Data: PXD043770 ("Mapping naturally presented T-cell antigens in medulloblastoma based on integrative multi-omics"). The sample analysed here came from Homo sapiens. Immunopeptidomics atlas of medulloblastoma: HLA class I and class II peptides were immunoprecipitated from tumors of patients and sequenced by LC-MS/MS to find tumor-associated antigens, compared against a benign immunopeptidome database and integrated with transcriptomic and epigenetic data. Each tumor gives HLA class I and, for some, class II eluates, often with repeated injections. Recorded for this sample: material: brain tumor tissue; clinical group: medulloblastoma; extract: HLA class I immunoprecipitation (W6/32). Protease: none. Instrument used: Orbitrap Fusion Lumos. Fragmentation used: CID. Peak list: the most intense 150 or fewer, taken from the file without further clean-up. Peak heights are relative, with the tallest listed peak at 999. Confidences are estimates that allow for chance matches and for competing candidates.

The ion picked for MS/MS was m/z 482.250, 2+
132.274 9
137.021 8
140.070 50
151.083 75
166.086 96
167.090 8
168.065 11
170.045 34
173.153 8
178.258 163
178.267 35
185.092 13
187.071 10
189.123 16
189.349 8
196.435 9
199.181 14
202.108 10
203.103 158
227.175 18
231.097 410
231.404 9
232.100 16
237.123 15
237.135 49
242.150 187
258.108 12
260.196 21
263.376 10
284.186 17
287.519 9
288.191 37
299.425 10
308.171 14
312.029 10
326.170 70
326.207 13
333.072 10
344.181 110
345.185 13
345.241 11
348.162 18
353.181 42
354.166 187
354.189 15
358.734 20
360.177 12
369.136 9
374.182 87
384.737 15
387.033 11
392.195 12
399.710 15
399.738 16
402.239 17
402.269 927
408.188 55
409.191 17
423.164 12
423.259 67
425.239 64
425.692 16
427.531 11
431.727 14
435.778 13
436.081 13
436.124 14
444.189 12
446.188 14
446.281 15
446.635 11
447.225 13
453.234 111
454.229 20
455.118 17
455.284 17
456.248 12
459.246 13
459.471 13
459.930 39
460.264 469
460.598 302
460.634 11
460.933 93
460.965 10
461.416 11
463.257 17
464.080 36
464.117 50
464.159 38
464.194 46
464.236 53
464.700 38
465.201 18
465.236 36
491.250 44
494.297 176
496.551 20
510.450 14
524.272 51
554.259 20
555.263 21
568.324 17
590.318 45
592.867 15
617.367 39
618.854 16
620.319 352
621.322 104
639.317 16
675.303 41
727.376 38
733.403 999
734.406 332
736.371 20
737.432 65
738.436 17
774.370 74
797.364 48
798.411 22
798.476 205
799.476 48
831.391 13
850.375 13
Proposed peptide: TELFVHAF
Confidence: high, 99%
Modified residues: none
Theoretical neutral mass: 962.4862 Da
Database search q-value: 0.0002
Protein's organism: Homo sapiens
Precursor neutral mass: 962.485 Da
Stretches of unproven order: none
Ions assigned: 166.086: y1, 167.090: y1 13C, 203.103: a2, 231.097: b2, 232.100: b2 13C, 237.123: y2, 308.171: int(VHA), 326.170: b3-H2O, 344.181: b3, 345.185: b3 13C, 374.182: y3, 399.710: b7++, 431.727: y7++, 463.257: a4, 491.250: b4, 590.318: b5, 620.319: y5, 621.322: y5 13C, 727.376: b6, 733.403: y6, 734.406: y6 13C, 798.411: b7